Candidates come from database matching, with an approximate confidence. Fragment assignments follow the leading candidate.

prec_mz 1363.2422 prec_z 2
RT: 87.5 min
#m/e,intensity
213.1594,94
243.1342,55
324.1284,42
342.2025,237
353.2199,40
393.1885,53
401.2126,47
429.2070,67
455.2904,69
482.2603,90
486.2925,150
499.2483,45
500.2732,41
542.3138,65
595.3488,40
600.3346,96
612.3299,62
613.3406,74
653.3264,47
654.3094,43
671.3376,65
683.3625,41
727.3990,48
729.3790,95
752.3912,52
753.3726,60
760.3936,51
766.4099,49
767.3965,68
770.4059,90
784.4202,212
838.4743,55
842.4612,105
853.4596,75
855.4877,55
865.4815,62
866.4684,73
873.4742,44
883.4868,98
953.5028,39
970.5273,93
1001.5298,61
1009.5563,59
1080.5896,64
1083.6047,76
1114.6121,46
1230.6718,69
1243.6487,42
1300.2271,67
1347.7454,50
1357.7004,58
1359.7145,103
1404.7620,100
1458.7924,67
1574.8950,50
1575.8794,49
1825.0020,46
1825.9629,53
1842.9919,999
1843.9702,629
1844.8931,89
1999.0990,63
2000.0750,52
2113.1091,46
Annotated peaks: y4 (486.2925); y5 +N (600.3346); y6 +E (729.3790); y7 +I (842.4612); y8 +Q (970.5273); y9 +L (1083.6047); y10 +F (1230.6718); y11 +E (1359.7145); y12 +V (1458.7924); y15 2+ +SSL (873.4742); y16 +P (1842.9919); y19 +NGV (2113.1091); b2 +VI (213.1594); b3 +E (342.2025); b4 +I (455.2904); b5 +S (542.3138); b7 +AN (727.3990); b8 +G (784.4202); b9 +V (883.4868); y8-NH3 (953.5028); y16-NH3 (1825.9629); b6-H2O (595.3488); b8-H2O (766.4099); b8-NH3 (767.3965); b9-H2O (865.4815); b9-NH3 (866.4684); a9 (855.4877); int. IE (243.1342)
ID: VIEISANGVPSSLVEFLQIENPLEK 0.99
Molecular formula: C123H201N29O40
Calculated mass: 2724.4586 Da
Mass error: +4.1 ppm
Explained intensity: 55%
Backbone bonds with an ion: 18 of 24
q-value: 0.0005
Protein: Fumarylacetoacetase-like C-terminal domain-containing protein (PSYICH_LOCUS242, A0A9P0CI36)
Location: 40-64
Protein's organism: Psylliodes chrysocephalus
Measured neutral mass: 2724.470 Da
Order not fixed by the main ion series: V1-I2, S11-L13, P22-K25

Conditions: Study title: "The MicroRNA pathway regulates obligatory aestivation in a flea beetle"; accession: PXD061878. The sample originates from Psylliodes chrysocephalus. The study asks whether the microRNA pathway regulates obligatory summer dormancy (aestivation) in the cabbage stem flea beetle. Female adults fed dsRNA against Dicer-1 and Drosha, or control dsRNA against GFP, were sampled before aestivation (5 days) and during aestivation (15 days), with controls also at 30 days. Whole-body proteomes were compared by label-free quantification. Digested with trypsin. The instrument was Q Exactive, and the fragmentation method was HCD.